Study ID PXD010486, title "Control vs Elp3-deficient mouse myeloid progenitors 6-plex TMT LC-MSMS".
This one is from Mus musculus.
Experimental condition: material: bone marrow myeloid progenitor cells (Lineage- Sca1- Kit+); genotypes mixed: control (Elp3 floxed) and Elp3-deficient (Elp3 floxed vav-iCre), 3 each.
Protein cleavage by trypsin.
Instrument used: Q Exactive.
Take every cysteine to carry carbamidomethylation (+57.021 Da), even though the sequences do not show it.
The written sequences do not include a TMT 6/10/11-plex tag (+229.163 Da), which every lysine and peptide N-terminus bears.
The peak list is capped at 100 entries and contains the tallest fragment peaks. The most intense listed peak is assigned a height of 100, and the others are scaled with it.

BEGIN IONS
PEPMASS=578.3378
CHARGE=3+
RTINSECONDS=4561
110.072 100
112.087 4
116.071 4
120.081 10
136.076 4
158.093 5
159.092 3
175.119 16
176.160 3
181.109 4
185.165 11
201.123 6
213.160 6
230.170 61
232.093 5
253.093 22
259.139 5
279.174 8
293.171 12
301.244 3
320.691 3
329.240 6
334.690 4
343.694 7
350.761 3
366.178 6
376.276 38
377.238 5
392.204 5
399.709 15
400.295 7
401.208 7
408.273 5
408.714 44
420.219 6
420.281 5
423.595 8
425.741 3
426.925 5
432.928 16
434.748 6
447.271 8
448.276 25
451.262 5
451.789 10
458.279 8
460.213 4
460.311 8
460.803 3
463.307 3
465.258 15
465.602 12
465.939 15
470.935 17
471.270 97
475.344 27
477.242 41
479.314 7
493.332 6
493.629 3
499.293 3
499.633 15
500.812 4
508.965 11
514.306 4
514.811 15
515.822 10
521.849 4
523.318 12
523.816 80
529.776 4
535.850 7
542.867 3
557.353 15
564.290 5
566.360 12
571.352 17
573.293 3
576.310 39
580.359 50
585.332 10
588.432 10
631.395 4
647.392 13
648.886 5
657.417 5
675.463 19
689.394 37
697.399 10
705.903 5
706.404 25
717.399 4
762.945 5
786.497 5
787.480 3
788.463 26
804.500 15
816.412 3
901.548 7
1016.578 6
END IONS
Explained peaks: nothing assigned
Call: unknown
Neutral mass: 1731.992 Da